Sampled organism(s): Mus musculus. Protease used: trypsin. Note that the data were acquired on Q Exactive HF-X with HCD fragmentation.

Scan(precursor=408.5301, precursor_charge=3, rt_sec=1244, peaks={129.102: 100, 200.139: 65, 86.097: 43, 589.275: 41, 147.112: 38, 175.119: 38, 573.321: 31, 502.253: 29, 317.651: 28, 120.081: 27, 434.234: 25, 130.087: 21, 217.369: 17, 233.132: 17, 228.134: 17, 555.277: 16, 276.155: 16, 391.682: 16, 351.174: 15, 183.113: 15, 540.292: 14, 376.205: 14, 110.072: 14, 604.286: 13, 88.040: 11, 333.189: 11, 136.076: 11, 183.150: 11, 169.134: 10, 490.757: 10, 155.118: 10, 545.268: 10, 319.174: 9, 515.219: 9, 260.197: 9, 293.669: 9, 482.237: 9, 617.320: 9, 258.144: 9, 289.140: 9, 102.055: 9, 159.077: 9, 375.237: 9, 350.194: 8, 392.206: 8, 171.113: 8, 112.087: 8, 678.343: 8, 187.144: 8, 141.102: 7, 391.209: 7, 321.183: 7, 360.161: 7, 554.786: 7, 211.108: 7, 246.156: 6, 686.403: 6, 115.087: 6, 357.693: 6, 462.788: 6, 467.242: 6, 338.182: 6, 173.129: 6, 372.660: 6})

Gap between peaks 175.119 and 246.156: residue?
Here the gap is 71.037, a match for alanine (A) with its residue mass of 71.037.

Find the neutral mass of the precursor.
The neutral mass is 1222.568 Da, from (m/z − 1.00728) × 3.

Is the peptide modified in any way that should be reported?
No, none to report.

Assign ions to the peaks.
imm D (88.040), imm E (102.055), imm R-NH3 (112.087), imm F (120.081), y1+ (175.119), y2+ (246.156), y3+ (333.189), y4+ (434.234), y8-NH3++ (482.237), y8++ (490.757), b5+ (515.219), y5-NH3+ (545.268), y9++ (555.277)

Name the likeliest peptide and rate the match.
GGERDFQTSAR (99%)